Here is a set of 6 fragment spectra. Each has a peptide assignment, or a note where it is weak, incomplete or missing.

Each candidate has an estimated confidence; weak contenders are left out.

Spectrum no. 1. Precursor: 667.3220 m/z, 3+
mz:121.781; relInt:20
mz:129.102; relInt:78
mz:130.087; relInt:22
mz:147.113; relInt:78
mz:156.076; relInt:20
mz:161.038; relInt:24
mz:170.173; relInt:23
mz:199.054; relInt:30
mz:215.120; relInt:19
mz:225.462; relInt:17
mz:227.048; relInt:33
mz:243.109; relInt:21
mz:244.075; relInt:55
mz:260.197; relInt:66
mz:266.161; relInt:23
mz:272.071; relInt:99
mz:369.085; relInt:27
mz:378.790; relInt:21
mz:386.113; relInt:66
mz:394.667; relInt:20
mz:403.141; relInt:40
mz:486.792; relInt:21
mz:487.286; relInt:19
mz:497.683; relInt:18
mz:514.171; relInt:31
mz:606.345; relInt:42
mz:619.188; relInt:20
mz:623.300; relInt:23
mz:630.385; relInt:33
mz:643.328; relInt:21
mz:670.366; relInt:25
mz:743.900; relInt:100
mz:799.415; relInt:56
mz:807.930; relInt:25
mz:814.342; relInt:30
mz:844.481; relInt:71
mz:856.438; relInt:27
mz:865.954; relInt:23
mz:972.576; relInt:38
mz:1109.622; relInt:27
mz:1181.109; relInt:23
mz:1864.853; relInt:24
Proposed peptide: C(cam)QN(-nh3)QFETHKVDEQILK
Confidence: 0.45
Next best: C(cam)QNQ(-nh3)FETHKVDEQILK, 0.15; C(cam)Q(-nh3)NQFETHKVDEQILK, 0.10
Localization is not certain.
Observed mass: 1998.944 Da
Peak assignments (first sequence):
| m/z | ion |
|---|---|
| 147.113 | y1 |
| 260.197 | y2 |
| 630.385 | y5 |
| 844.481 | y7 |
| 972.576 | y8 |
| 486.792 | y8^2 |
| 1109.622 | y9 |
| 670.366 | y11^2 |
| 743.900 | y12^2 |
| 807.930 | y13^2 |
| 856.438 | y14^2 |
| 386.113 | b3 |
| 514.171 | b4 |
| 814.342 | b13^2 |
| 129.102 | y1-H2O |
| 130.087 | y1-NH3 |
| 799.415 | y13-NH3^2 |
| 272.071 | b2-NH3 |
| 369.085 | b3-NH3 |
| 266.161 | internal HK |

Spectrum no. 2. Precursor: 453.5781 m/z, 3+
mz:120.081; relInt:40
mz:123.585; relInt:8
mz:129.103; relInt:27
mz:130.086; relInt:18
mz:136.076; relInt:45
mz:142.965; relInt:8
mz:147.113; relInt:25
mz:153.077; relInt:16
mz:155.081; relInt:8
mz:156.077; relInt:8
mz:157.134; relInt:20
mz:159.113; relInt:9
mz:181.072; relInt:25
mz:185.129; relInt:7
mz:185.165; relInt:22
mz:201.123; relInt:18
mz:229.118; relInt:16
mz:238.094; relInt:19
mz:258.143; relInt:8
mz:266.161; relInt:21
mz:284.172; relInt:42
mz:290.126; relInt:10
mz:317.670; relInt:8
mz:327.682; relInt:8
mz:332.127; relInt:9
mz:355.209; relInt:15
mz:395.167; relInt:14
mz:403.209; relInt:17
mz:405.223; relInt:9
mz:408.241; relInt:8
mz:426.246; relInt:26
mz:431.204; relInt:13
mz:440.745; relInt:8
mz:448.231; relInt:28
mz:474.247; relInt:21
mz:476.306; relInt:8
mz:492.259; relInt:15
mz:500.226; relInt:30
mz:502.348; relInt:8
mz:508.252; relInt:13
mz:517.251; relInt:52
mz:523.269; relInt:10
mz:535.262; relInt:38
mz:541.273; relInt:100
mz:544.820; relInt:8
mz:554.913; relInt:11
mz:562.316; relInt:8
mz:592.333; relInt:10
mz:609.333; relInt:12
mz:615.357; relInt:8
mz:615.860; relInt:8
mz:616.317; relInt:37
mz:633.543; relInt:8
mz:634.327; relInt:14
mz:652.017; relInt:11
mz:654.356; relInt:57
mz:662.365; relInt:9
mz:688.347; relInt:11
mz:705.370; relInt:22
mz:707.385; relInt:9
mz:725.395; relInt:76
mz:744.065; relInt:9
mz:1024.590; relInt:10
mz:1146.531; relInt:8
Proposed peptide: (carb)-HGPISVAIDAAHK
Confidence: 0.85
PTMs: carbamylation on the N-terminus; Monoisotopic mass: 1357.7102 Da; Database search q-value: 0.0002; Organism: Trichoplusia ni; Observed mass: 1357.712 Da
Peak assignments:
| m/z | ion |
|---|---|
| 147.113 | y1 |
| 284.172 | y2 |
| 355.209 | y3 |
| 426.246 | y4 |
| 541.273 | y5 |
| 654.356 | y6 |
| 327.682 | y6^2 |
| 725.395 | y7 |
| 181.072 | b1 |
| 238.094 | b2 |
| 448.231 | b4 |
| 535.262 | b5 |
| 634.327 | b6 |
| 317.670 | b6^2 |
| 705.370 | b7 |
| 129.103 | y1-H2O |
| 130.086 | y1-NH3 |
| 266.161 | y2-H2O |
| 707.385 | y7-H2O |
| 517.251 | b5-H2O |
| 616.317 | b6-H2O |
| 153.077 | a1 |
| 155.081 | internal GP |
| 157.134 | internal AI-CO |
| 185.129 | internal AI |
| 201.123 | internal IS |
| 229.118 | internal ID |
| 258.143 | internal SVA |
| 395.167 | internal DAAH |

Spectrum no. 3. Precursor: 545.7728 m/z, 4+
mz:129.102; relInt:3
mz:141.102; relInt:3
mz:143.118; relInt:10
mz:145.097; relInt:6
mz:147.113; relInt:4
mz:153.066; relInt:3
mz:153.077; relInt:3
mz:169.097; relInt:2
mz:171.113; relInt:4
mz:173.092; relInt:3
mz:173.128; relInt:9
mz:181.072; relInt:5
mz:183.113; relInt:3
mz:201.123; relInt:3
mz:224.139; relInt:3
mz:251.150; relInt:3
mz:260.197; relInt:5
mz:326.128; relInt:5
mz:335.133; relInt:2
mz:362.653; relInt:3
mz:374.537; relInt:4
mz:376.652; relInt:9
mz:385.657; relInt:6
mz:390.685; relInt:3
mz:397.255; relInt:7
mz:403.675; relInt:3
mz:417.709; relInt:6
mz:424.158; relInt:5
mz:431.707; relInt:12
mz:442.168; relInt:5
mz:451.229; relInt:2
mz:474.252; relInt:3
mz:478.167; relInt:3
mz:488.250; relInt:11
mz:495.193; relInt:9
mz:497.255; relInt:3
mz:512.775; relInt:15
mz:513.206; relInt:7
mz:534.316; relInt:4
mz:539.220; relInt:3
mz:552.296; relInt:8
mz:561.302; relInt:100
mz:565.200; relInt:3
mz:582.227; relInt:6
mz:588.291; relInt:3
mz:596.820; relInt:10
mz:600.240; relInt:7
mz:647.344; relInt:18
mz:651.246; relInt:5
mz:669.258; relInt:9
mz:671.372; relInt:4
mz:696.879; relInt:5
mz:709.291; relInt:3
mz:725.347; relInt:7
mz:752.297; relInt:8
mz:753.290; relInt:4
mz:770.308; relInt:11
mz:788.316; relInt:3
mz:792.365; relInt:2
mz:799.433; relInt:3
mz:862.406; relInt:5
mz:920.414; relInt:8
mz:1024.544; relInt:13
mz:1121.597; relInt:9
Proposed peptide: (carb)-HSSSASSTVTAPPQQHHHLK
Confidence: 0.90
PTMs: carbamylation on the N-terminus; Monoisotopic mass: 2179.0519 Da; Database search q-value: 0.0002; Observed mass: 2179.062 Da
Peak assignments:
| m/z | ion |
|---|---|
| 147.113 | y1 |
| 260.197 | y2 |
| 397.255 | y3 |
| 534.316 | y4 |
| 671.372 | y5 |
| 799.433 | y6 |
| 1024.544 | y8 |
| 512.775 | y8^2 |
| 1121.597 | y9 |
| 561.302 | y9^2 |
| 374.537 | y9^3 |
| 596.820 | y10^2 |
| 647.344 | y11^2 |
| 696.879 | y12^2 |
| 181.072 | b1 |
| 442.168 | b4 |
| 513.206 | b5 |
| 600.240 | b6 |
| 788.316 | b8 |
| 129.102 | y1-H2O |
| 424.158 | b4-H2O |
| 495.193 | b5-H2O |
| 582.227 | b6-H2O |
| 669.258 | b7-H2O |
| 335.133 | b7-H2O^2 |
| 770.308 | b8-H2O |
| 385.657 | b8-H2O^2 |
| 153.077 | a1 |
| 141.102 | internal AP-CO |
| 145.097 | internal TA-CO |
| 169.097 | internal AP |
| 173.092 | internal TA |
| 173.128 | internal TV-CO |
| 183.113 | internal TV-H2O |
| 201.123 | internal TV |
| 251.150 | internal HL |
| 451.229 | internal PPQQ |
| 588.291 | internal PPQQH |
| 725.347 | internal PPQQHH |

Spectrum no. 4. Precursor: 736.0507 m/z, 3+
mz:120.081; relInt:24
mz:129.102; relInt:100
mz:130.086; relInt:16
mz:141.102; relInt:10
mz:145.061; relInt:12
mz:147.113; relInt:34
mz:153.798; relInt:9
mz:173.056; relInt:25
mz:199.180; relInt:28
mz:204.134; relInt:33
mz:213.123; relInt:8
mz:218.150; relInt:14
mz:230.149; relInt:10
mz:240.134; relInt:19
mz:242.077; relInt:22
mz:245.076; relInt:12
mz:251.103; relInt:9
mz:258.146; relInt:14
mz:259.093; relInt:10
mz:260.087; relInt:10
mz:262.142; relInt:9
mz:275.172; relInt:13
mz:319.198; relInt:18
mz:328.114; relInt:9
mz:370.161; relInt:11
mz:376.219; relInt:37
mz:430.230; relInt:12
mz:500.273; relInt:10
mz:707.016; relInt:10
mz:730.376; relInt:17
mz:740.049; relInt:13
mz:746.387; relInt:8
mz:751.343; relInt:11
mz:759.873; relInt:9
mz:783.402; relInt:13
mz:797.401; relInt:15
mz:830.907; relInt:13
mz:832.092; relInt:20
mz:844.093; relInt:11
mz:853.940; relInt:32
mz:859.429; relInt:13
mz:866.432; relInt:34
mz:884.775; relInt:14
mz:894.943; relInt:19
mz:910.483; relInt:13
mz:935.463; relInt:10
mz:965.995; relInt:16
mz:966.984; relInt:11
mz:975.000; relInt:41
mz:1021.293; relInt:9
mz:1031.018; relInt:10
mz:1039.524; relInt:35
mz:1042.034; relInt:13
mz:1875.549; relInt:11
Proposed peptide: KEELLQTFARE(cam)DEAAVTAK
Confidence: 0.25
Next best: KEELLQTFAREDE(cam)AAVTAK, 0.25; KEELLQTFARED(cam)EAAVTAK, 0.15
Localization is not certain.
Observed mass: 2205.130 Da
Peak assignments (first sequence):
| m/z | ion |
|---|---|
| 147.113 | y1 |
| 218.150 | y2 |
| 319.198 | y3 |
| 797.401 | y14^2 |
| 853.940 | y15^2 |
| 910.483 | y16^2 |
| 975.000 | y17^2 |
| 1039.524 | y18^2 |
| 258.146 | b2 |
| 500.273 | b4 |
| 859.429 | b14^2 |
| 894.943 | b15^2 |
| 129.102 | y1-H2O |
| 130.086 | y1-NH3 |
| 965.995 | y17-H2O^2 |
| 1031.018 | y18-NH3^2 |
| 240.134 | b2-H2O |
| 370.161 | b3-NH3 |
| 935.463 | b16-H2O^2 |
| 230.149 | a2 |
| 730.376 | precursor-NH3^3 |
| 245.076 | internal DE |
| 259.093 | internal EE |
| 120.081 | imm. F |

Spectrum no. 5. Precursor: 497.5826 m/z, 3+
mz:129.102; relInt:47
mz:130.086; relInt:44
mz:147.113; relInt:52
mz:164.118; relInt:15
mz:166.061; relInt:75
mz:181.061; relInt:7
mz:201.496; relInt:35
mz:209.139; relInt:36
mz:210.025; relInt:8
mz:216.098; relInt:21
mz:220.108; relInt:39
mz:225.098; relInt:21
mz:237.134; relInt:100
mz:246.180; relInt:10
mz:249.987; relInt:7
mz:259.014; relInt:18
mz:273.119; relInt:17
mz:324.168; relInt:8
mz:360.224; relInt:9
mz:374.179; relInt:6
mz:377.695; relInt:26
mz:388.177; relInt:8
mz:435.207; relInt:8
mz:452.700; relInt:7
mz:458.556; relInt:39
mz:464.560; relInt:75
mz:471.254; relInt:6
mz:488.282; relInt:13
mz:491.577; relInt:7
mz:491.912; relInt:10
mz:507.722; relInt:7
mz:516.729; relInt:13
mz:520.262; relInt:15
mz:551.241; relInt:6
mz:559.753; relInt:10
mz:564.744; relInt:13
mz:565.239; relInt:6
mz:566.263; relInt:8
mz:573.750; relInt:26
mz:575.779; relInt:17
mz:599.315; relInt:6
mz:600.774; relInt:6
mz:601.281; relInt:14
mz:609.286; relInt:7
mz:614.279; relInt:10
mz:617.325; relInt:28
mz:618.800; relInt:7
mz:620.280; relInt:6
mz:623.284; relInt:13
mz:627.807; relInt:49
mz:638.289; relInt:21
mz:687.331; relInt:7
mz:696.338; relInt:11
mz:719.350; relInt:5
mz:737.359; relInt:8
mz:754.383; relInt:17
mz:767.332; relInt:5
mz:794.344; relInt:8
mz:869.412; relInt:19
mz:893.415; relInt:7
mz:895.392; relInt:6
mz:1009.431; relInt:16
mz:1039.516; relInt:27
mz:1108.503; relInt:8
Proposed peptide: VHSQGLDHEQNVK
Confidence: 0.99
PTMs: none; Monoisotopic mass: 1489.7274 Da; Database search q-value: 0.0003; Organism: Trichoplusia ni; Observed mass: 1489.726 Da; Cleavage: one end was not made by the enzyme
Peak assignments:
| m/z | ion |
|---|---|
| 147.113 | y1 |
| 246.180 | y2 |
| 360.224 | y3 |
| 488.282 | y4 |
| 617.325 | y5 |
| 754.383 | y6 |
| 377.695 | y6^2 |
| 869.412 | y7 |
| 435.207 | y7^2 |
| 1039.516 | y9 |
| 520.262 | y9^2 |
| 627.807 | y11^2 |
| 696.338 | y12^2 |
| 464.560 | y12^3 |
| 237.134 | b2 |
| 324.168 | b3 |
| 737.359 | b7 |
| 566.263 | b10^2 |
| 623.284 | b11^2 |
| 129.102 | y1-H2O |
| 130.086 | y1-NH3 |
| 471.254 | y4-NH3 |
| 599.315 | y5-H2O |
| 575.779 | y10-NH3^2 |
| 618.800 | y11-H2O^2 |
| 687.331 | y12-H2O^2 |
| 719.350 | b7-H2O |
| 614.279 | b11-H2O^2 |
| 209.139 | a2 |
| 491.577 | precursor-H2O^3 |
| 491.912 | precursor-NH3^3 |
| 216.098 | internal SQ |
| 225.098 | internal HS |
| 273.119 | internal SQG |

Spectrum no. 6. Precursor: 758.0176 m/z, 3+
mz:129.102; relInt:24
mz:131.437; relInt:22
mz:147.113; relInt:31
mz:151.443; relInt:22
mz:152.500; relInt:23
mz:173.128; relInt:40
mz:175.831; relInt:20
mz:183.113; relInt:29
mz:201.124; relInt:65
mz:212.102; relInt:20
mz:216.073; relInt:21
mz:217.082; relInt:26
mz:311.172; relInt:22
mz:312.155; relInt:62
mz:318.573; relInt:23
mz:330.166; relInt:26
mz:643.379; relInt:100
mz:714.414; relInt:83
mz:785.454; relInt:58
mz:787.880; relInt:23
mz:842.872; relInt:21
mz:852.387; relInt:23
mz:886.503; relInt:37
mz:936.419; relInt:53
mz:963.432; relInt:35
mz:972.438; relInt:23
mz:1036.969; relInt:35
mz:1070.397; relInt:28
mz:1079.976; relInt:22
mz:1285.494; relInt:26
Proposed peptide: LSEAGLSC(cam)DDTNTTAAPNVSVK + a sodium ion in place of a proton (+21.982 Da) (site open)
Confidence: 0.90
Organism: Trichoplusia ni; Observed mass: 2271.031 Da
Peak assignments:
| m/z | ion |
|---|---|
| 147.113 | y1 |
| 643.379 | y6 |
| 714.414 | y7 |
| 785.454 | y8 |
| 886.503 | y9 |
| 936.419 | y18^2 |
| 1079.976 | y21^2 |
| 201.124 | b2 |
| 330.166 | b3 |
| 1285.494 | b12 |
| 129.102 | y1-H2O |
| 963.432 | y19-NH3^2 |
| 183.113 | b2-H2O |
| 312.155 | b3-H2O |
| 173.128 | a2 |
| 212.102 | internal PN |
| 217.082 | internal SE |
| 311.172 | internal PNV |

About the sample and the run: The sample analysed here came from Trichoplusia ni. The sample: strain: High Five cells; material: purified recombinant human UBR4/KCMF1/CALM1 complex with copurified insect proteins; extract: HisTrap affinity and size-exclusion purification. Protein cleavage by trypsin. Mass spectrometer: Orbitrap Exploris 480. Fragmentation method: HCD.